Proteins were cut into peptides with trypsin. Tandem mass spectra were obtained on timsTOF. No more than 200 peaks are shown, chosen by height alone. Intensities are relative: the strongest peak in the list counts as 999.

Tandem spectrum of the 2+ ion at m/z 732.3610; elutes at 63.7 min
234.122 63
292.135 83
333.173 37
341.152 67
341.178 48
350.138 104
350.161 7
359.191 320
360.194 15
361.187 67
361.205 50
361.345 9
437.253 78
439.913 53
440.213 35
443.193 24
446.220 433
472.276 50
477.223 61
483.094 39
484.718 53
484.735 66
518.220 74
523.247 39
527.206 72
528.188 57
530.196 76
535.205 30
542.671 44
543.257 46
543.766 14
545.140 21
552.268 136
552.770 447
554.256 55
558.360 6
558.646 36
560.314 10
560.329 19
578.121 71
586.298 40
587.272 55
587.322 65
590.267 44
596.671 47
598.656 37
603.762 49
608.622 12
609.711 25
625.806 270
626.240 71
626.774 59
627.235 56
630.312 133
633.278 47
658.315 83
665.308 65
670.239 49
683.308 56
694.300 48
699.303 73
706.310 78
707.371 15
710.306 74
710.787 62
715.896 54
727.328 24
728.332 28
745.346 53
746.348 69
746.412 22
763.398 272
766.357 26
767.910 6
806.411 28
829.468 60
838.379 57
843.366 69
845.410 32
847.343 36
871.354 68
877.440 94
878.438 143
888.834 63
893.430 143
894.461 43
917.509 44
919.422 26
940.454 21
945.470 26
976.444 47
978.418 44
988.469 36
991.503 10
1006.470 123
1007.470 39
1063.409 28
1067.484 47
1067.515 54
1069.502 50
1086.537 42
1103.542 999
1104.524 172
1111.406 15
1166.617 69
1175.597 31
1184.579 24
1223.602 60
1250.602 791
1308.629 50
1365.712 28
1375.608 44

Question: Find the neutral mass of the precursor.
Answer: Multiplying (m/z − 1.00728) by 2 gives a neutral mass of 1462.707 Da.

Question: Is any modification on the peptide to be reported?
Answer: No modification to report.

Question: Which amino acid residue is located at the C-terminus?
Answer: Lysine, written K.

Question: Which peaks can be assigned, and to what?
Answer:
m/z 341.178: y3-H2O
m/z 359.191: y3
m/z 360.194: y3 13C
m/z 361.187: b3
m/z 446.220: y4
m/z 543.257: y10-H2O²⁺
m/z 543.766: y10-NH3²⁺
m/z 552.268: y10²⁺
m/z 587.272: b5
m/z 625.806: y11²⁺
m/z 658.315: internal PENGFL
m/z 683.308: b6-H2O
m/z 763.398: y7
m/z 877.440: y8
m/z 988.469: y9-H2O
m/z 1006.470: y9
m/z 1007.470: y9 13C
m/z 1103.542: y10
m/z 1184.579: b11-H2O
m/z 1250.602: y11

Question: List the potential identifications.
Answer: VNFPENGFLSPDK
Estimated confidence: 99%

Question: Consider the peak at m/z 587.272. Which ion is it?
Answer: The signal at m/z 587.272 is annotated b5: the first 5 residues (VNFPE), charge 1+.

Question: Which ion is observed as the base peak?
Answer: The peak at m/z 1103.542 is y10: the last 10 residues (PENGFLSPDK), charge 1+.

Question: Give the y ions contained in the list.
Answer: y3, y4, y7, y8, y9, y10 and y11.